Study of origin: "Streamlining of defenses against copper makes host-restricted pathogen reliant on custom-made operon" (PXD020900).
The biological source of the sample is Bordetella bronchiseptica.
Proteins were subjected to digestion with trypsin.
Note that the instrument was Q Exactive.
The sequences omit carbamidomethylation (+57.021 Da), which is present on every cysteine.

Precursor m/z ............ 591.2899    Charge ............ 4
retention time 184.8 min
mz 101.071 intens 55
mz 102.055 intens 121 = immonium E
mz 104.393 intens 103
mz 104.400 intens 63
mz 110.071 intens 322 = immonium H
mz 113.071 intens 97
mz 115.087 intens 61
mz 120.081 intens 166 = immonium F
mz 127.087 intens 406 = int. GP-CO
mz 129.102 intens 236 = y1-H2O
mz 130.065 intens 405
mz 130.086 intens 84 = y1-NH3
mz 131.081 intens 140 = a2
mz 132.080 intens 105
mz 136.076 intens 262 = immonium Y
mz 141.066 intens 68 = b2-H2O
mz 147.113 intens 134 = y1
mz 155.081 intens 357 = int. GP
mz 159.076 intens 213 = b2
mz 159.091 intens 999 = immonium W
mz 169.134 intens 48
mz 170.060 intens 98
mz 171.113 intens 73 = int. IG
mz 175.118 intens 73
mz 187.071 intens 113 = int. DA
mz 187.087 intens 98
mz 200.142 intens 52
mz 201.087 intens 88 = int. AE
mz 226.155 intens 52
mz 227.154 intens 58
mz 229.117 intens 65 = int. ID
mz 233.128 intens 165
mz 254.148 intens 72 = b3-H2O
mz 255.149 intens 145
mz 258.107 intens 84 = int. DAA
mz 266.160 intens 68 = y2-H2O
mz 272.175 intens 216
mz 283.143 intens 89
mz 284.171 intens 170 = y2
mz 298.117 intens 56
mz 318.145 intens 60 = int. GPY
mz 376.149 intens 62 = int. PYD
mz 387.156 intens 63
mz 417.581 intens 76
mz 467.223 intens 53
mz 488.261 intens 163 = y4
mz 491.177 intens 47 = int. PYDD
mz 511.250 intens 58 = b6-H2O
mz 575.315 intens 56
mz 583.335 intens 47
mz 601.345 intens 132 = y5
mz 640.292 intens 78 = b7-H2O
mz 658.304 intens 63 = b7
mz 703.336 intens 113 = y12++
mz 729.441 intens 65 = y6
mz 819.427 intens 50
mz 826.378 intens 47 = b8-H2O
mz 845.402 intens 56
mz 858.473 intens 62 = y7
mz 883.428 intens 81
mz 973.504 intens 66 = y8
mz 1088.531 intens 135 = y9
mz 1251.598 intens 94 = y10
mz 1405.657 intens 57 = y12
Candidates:
1. GTIDAAEWIGPYDDEKLGFHK, confident
Modified residues: none | Chemical formula: C108H156N26O34 | Intensity explained: 69% | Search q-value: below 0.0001 | From protein: ABC transporter, substrate-binding protein, family 7 (L490_1942, A0ABR4RFF2) | Protein's organism: Bordetella bronchiseptica | Precursor neutral mass: 2361.130 Da